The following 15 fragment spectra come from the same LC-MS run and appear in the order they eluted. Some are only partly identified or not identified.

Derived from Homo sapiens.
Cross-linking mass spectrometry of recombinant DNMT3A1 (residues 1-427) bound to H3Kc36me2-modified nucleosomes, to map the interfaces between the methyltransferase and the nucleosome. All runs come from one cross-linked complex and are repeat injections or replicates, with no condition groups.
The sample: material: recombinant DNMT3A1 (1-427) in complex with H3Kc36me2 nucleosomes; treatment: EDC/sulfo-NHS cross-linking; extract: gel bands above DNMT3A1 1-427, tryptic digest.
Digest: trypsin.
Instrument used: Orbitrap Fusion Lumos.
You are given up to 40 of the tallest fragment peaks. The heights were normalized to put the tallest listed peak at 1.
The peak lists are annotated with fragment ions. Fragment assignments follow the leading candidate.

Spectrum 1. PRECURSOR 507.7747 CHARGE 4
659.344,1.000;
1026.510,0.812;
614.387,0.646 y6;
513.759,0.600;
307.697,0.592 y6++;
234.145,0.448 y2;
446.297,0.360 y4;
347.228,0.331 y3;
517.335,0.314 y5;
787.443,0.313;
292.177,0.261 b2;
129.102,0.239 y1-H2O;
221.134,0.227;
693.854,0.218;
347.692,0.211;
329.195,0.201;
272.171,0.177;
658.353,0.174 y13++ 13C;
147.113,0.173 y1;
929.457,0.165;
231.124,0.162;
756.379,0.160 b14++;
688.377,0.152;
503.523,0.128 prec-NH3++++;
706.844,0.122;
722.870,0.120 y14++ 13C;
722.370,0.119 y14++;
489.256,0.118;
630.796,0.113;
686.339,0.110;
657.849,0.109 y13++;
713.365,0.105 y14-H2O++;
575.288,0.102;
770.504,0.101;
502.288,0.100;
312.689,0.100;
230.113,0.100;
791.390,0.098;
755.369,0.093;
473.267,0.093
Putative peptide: (+26.02)-KHPPVESGDTPKDPAVISK [0.80] / anything else [0.20]

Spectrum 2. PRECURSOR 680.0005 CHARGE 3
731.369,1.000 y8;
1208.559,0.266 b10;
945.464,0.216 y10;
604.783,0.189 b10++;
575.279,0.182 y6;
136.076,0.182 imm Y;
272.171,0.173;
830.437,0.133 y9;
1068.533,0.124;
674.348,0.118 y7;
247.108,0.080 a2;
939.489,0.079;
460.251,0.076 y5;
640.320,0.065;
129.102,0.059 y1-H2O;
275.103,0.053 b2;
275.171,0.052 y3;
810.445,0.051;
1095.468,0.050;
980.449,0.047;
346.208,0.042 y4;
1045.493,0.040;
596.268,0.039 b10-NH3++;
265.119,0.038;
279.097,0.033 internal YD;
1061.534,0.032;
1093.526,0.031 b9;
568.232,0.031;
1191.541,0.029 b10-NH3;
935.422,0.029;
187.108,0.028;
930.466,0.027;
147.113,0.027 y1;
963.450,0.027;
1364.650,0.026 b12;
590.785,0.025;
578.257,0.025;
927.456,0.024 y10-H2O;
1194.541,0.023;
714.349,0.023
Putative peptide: YE(-18.01)NGKYDIKDVGVDNAGAK [0.85] / anything else [0.15]

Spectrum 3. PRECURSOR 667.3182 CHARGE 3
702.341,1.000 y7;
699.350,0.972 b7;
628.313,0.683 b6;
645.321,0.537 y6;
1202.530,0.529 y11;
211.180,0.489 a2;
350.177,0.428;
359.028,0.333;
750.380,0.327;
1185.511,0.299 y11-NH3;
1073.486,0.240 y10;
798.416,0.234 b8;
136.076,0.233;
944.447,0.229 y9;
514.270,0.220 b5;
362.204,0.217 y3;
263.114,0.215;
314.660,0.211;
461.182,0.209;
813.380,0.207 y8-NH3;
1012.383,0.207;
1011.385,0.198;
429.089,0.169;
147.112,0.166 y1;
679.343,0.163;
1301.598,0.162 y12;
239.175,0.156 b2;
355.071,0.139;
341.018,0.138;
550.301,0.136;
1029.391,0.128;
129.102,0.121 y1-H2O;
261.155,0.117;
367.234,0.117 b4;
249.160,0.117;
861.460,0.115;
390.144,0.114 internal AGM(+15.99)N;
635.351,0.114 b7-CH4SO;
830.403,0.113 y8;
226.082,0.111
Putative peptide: (+26.02)-VIAGM(+15.99)NAVEENQGPGESQK [0.80] / anything else [0.20]

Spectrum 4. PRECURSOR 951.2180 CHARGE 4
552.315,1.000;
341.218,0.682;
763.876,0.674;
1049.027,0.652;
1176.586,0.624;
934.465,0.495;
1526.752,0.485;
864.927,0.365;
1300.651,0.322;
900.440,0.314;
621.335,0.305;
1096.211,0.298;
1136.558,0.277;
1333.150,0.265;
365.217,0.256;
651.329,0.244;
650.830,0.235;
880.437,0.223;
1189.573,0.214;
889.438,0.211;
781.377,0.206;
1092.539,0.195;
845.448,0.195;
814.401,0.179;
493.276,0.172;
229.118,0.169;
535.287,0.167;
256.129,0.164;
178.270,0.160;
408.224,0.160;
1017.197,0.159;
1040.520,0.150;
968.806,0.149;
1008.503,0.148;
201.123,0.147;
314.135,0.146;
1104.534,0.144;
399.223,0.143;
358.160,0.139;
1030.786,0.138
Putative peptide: no confident match

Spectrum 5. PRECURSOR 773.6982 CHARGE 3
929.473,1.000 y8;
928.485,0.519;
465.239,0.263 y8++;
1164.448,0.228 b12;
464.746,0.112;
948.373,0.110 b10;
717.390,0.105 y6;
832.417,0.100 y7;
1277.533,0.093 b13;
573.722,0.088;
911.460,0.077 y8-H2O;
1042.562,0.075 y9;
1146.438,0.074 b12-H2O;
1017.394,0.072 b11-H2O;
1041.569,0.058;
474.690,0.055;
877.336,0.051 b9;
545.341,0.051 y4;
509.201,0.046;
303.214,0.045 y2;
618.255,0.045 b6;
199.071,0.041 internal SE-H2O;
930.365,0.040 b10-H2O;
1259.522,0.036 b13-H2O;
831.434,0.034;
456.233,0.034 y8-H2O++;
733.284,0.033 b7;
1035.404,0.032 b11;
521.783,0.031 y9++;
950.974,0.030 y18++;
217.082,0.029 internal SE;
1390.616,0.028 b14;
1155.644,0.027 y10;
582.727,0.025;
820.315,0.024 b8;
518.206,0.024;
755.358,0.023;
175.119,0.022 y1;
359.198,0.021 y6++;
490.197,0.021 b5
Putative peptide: SPSM(+15.99)AQDSGASELLPN(+0.98)GDLEKR [0.65] / PSSM(+15.99)AQDSGASELLPN(+0.98)GDLEKR [0.30]

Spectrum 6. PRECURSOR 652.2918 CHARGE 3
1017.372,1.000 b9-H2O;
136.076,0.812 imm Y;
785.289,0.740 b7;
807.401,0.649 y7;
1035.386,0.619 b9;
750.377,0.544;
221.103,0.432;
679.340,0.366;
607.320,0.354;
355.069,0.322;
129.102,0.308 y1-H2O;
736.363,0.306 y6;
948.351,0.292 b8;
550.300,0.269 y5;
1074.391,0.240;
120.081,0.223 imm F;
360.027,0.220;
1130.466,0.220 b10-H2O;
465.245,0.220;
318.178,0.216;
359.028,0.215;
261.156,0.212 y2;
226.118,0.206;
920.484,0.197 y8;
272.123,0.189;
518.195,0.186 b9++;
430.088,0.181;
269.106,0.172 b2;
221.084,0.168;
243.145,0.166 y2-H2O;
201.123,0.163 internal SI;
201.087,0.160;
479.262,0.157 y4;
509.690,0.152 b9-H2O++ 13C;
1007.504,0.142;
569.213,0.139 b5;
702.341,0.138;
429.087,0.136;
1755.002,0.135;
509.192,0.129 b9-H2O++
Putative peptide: HMNADTDYSIAE(+57.02)AAFNK [0.65] / anything else [0.35]

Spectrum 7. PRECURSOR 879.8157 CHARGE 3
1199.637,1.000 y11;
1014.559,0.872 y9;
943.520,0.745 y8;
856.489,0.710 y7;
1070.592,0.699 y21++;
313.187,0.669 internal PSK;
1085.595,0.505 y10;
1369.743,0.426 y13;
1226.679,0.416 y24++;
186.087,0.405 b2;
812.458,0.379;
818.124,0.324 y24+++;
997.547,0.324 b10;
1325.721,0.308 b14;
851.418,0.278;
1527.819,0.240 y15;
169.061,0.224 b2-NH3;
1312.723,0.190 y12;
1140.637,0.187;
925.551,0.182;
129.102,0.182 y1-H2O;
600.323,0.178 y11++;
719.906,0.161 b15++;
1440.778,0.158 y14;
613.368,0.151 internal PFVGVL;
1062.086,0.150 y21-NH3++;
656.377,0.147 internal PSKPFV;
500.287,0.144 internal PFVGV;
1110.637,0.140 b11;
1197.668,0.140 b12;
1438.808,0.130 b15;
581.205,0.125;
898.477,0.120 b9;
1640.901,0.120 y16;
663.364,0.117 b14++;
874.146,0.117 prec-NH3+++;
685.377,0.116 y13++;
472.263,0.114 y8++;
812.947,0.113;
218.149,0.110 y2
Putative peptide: GQPSKPFVGVLSAGINAASPNK(+57.02)ELAK [0.50] / GQPSKPFVGVLSAGINAASPNKE(+57.02)LAK [0.20] / anything else [0.30]

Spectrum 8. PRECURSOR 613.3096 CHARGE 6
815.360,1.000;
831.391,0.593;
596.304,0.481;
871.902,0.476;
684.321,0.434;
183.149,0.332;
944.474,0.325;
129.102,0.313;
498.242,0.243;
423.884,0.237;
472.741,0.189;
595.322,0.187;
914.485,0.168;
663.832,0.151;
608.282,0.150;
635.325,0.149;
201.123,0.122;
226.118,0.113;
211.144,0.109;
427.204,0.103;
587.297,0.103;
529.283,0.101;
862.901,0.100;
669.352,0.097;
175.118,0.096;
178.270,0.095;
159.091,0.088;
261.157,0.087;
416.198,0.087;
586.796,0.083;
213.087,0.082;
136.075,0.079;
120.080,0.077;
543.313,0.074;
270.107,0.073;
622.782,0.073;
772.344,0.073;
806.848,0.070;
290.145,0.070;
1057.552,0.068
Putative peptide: unknown

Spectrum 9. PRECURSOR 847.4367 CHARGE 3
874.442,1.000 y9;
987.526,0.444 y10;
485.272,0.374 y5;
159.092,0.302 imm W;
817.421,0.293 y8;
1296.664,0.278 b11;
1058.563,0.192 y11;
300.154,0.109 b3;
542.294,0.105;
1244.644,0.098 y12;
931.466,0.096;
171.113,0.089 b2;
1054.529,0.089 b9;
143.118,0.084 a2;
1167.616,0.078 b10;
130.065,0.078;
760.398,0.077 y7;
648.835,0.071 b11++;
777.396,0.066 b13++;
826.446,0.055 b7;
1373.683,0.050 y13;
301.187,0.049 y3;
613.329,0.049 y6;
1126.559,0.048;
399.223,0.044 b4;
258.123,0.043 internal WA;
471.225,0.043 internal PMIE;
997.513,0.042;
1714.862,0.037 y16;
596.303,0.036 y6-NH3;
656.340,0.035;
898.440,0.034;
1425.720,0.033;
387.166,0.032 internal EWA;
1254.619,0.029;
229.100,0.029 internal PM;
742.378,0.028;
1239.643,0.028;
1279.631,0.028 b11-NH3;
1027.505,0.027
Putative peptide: AVEVQNK(+57.02)PMIEWALGGFQPSGPK [0.70] / anything else [0.30]

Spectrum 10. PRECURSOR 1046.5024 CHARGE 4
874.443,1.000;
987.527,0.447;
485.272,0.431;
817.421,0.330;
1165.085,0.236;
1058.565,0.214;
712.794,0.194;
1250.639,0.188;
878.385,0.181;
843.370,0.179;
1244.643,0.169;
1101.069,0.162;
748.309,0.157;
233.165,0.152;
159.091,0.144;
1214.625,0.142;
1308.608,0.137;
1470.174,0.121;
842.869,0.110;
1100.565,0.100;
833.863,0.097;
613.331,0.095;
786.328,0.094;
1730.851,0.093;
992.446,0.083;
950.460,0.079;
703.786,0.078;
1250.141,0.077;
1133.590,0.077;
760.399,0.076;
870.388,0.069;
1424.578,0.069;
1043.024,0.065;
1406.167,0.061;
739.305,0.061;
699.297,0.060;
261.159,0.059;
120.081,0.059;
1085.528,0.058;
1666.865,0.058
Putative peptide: no confident match

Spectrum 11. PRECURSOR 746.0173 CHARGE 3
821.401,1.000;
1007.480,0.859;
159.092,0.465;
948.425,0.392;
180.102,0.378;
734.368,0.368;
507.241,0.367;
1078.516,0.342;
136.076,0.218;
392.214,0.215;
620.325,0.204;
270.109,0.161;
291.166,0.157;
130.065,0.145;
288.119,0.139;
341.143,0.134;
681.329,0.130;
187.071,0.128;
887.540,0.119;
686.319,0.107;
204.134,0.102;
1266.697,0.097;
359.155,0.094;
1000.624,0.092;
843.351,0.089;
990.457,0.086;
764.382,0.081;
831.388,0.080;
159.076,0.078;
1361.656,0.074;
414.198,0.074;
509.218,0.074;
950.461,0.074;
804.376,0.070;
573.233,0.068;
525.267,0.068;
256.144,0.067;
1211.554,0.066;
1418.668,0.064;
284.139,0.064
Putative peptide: no peptide assigned

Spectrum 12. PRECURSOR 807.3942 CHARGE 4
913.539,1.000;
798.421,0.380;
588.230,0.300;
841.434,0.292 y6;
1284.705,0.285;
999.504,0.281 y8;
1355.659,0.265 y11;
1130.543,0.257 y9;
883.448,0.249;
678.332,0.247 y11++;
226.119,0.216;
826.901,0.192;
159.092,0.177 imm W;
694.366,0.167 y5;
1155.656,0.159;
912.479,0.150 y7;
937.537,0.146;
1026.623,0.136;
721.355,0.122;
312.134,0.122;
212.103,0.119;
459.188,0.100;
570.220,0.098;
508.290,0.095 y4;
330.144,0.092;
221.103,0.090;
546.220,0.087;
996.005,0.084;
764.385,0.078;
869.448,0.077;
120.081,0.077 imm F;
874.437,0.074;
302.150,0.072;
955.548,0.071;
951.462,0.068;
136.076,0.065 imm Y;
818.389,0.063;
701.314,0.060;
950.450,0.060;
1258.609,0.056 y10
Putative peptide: (+42.01)-IAATM(+15.99)ENAQKGEIMPNIPQMSAFWYAVR with an M+1 precursor [0.35] / IAATM(+15.99)ENAQK(+42.01)GEIMPNIPQMSAFWYAVR with an M+1 precursor [0.30] / IAATMENAQK(+42.01)GEIM(+15.99)PNIPQMSAFWYAVR with an M+1 precursor [0.25]

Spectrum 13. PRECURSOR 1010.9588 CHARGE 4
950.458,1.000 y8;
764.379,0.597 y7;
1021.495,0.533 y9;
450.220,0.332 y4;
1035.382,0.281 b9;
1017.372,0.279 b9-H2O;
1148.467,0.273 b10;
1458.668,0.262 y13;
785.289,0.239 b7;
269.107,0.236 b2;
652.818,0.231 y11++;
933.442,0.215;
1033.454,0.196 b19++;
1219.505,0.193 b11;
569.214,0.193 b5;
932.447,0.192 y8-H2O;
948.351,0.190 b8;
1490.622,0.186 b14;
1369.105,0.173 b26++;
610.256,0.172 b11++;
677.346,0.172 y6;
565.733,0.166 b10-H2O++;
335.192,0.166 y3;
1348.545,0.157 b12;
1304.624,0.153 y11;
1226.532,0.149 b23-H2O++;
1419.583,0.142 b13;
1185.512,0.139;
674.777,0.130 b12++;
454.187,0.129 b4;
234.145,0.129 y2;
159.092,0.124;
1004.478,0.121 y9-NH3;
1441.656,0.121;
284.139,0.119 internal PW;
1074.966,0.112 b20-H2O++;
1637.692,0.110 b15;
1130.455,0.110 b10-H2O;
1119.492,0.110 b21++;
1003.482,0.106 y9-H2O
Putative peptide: HMNADTDYSIAEAAFNKGETAMTIN(-17.03)GPWAWSNIDTSK [0.70] / anything else [0.30]

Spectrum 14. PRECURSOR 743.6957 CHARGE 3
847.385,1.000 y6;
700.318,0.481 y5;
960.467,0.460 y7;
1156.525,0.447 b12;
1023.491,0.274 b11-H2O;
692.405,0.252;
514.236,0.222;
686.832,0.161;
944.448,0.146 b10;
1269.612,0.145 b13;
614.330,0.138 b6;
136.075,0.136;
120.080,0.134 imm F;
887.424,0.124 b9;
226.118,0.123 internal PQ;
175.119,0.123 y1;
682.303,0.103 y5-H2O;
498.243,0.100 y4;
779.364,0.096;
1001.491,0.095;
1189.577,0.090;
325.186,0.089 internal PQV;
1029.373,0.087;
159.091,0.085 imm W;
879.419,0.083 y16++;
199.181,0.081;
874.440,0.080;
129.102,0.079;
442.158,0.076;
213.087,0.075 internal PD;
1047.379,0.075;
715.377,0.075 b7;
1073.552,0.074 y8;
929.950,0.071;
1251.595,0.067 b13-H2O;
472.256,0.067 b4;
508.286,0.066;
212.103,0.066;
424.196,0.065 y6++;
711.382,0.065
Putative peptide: FPQVAATGDGPDIIFW(+15.99)AHDR [0.50] / FPQVAATGDGPDIIFWAH(+15.99)DR [0.20] / anything else [0.30]

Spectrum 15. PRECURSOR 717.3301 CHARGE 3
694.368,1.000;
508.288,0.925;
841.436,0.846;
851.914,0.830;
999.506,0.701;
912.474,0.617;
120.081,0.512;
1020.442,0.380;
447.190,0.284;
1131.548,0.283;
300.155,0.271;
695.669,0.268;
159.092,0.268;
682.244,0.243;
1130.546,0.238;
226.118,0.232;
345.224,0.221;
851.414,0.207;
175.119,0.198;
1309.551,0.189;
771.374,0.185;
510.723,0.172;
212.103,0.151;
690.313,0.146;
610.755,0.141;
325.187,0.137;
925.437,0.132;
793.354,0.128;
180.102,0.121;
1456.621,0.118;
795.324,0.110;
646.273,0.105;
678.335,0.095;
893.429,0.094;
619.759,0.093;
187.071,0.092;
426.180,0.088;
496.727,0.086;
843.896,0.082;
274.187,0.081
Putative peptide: none found